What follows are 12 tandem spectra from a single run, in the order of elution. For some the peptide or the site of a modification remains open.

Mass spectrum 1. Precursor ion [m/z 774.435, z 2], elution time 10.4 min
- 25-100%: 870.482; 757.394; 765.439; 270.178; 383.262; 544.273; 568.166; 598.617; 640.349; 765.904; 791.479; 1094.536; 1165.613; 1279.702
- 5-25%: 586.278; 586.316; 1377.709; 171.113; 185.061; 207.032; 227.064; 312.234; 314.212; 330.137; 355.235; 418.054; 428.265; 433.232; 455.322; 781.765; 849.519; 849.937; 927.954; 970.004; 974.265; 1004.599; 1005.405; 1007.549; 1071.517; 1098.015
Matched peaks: y5 = 544.273, y7 = 757.394, y8 = 870.482, y9 = 1007.549, y11 = 1165.613, b2 = 171.113, b3 = 270.178, b4 = 383.262, b8 = 791.479, b10 = 1004.599, precursor-H2O^2 = 765.439
Call: AVVLASHLGRPNGEK (99%)
Observed mass: 1546.855 Da

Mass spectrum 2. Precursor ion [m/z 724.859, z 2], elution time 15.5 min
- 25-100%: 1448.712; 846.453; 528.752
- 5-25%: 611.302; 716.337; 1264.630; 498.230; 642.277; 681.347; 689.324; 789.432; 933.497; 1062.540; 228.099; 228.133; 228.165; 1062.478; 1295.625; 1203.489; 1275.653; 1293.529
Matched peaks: y7 = 789.432, y8 = 846.453, y9 = 933.497, y10 = 1062.540, y12 = 1264.630, y13^2 = 681.347, b5-H2O = 498.230, b7-H2O = 642.277, precursor-NH3^2 = 716.337, precursor = 1448.712
Call: SPTTESGPSMVLSR (90%)
Observed mass: 1447.703 Da

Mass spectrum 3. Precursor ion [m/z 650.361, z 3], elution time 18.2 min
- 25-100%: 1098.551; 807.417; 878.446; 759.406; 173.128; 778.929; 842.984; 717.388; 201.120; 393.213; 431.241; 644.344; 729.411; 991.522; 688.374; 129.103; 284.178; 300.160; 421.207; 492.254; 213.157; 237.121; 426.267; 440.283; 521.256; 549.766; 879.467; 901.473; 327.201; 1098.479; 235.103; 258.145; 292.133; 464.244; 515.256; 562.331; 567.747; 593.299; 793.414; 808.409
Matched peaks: y7 = 717.388, y14^2 = 729.411, y15^2 = 778.929, y16^2 = 842.984, b3 = 393.213, b9 = 991.522, y1-H2O = 129.103, y2-NH3 = 258.145, b7-H2O = 759.406, a2 = 237.121
Call: TYKVGDIVDIKANGSIQK (90%)
Observed mass: 1948.061 Da
Further peaks fit a co-eluting peptide: SLGYAYVNFHK, 2+, precursor 649.83. Ions: b4 = 421.207, y3 = 431.241, y6 = 807.417, y7 = 878.446

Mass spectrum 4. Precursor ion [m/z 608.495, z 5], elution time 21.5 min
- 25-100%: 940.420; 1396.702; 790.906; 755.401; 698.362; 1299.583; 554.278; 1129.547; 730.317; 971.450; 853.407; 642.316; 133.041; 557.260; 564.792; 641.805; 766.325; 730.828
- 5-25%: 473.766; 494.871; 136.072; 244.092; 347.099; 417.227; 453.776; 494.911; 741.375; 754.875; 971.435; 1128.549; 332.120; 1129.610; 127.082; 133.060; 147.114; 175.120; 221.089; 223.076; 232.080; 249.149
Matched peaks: y1 = 175.120, y4 = 417.227, y5 = 554.278, y9 = 971.450, y11^2 = 557.260, y13 = 1299.583, y14^2 = 730.317, b10 = 1128.549, b12^2 = 641.805, b13^2 = 698.362
Call: KNEKGEDEVVPGLLAC(cam)GEAAC(cam)ASVHGANR (90%)
Observed mass: 3037.439 Da

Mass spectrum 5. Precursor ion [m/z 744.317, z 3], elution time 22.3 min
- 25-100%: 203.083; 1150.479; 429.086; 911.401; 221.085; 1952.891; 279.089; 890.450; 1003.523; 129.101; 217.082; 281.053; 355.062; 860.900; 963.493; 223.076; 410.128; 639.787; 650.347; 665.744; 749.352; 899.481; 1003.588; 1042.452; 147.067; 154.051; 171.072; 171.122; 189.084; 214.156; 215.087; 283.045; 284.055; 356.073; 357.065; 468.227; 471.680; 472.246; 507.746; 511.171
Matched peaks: y9 = 1150.479, y10^2 = 639.787, y15^2 = 860.900, y16^2 = 911.401, y17 = 1952.891, y18^2 = 1042.452, b2 = 279.089, b3 = 410.128, b4 = 511.171, b2-CH4SO = 215.087
Call: M(ox)MMTSGQAVKYDGAFDC(cam)FR (60%); MM(ox)MTSGQAVKYDGAFDC(cam)FR (25%); none of these (15%)
Positional isomers that this scan does not fully resolve.
Observed mass: 2229.929 Da

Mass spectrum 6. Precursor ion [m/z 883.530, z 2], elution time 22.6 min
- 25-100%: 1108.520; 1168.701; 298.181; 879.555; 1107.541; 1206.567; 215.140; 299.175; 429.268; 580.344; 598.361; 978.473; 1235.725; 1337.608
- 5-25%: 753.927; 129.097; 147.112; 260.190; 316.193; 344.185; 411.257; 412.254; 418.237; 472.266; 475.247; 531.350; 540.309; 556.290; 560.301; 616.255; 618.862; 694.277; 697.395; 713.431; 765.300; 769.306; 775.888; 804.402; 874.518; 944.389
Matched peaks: y1 = 147.112, y5 = 531.350, y11 = 1168.701, y14^2 = 713.431, b7 = 598.361, b13 = 1235.725, b15^2 = 697.395, b16^2 = 753.927, b7-H2O = 580.344, precursor-H2O^2 = 874.518
Call: IGGIGTVPVGRVETGIIK (90%)
Observed mass: 1765.045 Da

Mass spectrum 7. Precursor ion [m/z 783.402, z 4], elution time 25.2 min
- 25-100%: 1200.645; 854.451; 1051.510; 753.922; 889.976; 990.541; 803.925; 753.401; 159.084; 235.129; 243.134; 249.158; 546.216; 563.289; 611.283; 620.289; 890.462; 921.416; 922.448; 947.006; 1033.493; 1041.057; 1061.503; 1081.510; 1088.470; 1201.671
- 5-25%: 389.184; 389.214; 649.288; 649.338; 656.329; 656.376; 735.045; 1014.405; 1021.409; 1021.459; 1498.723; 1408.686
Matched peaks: y6 = 649.338, y11 = 1200.645, y14^2 = 753.401, y15^2 = 803.925, y16^2 = 854.451, y17^2 = 889.976, b10 = 1051.510, b12^2 = 620.289, b10-H2O = 1033.493, b12-H2O^2 = 611.283
Call: GTLEGHNGWVTSLATTPAHPDLLLSGSRDK (90%)
Observed mass: 3129.579 Da

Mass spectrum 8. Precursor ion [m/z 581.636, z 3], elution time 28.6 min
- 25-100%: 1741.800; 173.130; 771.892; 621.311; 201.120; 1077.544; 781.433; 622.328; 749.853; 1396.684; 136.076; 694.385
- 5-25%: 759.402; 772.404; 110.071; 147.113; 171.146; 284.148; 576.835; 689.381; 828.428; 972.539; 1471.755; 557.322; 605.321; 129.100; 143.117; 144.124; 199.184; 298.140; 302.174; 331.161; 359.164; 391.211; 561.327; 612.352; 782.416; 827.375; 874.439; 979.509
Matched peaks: y1 = 147.113, y5 = 605.321, y10^2 = 621.311, y13^2 = 771.892, y14^2 = 828.428, b2 = 201.120, b3 = 302.174, b7 = 759.402, a2 = 173.130, H immonium = 110.071
Call: SLTTVWAEHLSEEIK (99%)
Observed mass: 1741.886 Da

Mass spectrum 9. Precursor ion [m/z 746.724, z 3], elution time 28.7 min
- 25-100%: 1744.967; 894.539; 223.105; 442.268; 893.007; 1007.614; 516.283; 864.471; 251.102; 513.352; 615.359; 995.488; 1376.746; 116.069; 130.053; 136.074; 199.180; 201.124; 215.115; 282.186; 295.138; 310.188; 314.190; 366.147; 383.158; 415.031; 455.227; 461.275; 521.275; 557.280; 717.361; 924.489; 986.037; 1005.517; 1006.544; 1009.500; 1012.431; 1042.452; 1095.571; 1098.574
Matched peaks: y4 = 513.352, y10^2 = 615.359, y11 = 1376.746, y15 = 1744.967, b2 = 251.102, y15-NH3^2 = 864.471, y17-NH3^2 = 986.037, a2 = 223.105, int. PTGLF = 516.283, Y immonium = 136.074
Call: SYDQPTGLFINNEFVLPKR (90%)
Observed mass: 2237.150 Da

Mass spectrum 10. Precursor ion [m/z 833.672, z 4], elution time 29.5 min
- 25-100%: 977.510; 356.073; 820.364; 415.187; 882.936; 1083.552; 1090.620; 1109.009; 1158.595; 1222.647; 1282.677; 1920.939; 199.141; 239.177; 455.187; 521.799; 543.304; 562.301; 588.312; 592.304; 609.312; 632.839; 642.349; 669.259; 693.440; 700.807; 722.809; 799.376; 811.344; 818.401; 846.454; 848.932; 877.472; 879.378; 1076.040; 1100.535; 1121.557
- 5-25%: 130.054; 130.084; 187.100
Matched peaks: y9 = 977.510, y10 = 1090.620, y15^2 = 818.401, y16^2 = 882.936, y18 = 1920.939, b10^2 = 592.304, b11 = 1282.677, b15^2 = 848.932, b20^2 = 1121.557, y1-NH3 = 130.084, b11-H2O^2 = 632.839
Call: NKLSLHEPYTVEGVEADDLMLTAC(cam)LAASRK (60%); none of these (40%)
Observed mass: 3330.659 Da

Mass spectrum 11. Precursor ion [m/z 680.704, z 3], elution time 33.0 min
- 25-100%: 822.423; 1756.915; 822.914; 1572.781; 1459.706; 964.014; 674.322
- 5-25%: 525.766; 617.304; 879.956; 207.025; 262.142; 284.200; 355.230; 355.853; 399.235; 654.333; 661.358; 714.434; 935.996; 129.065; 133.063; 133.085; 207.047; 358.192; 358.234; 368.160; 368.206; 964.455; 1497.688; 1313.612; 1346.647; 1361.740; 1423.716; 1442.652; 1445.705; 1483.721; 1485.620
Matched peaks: y2 = 262.142, y13 = 1459.706, y14 = 1572.781, y15^2 = 822.423, y16 = 1756.915, y18^2 = 964.014, b3 = 284.200, y13-NH3 = 1442.652
Call: LGILALLDEESRLPSGNDK (90%)
Observed mass: 2039.090 Da

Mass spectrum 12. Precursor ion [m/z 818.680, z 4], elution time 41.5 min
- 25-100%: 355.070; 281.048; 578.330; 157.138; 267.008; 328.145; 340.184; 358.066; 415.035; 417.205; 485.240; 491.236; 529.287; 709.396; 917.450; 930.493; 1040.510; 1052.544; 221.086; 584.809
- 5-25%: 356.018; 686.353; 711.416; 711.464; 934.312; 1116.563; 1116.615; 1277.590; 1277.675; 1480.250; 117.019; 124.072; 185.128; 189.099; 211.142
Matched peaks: y5 = 578.330, y16^2 = 930.493, y18^2 = 1052.544, b2 = 185.128, b10^2 = 584.809
Call: IAEAREELQQMLNEDELRDALLLVFANK (60%); none of these (40%)
Observed mass: 3270.691 Da

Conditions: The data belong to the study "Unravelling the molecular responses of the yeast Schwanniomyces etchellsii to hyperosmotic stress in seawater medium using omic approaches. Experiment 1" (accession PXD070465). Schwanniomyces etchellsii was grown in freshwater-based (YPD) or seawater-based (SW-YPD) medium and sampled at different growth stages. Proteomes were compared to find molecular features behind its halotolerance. Sample conditions: organism: Schwanniomyces etchellsii; strain: CECT 11406; material: yeast cells. The digest was prepared with trypsin. Mass spectrometer used: TripleTOF 6600+.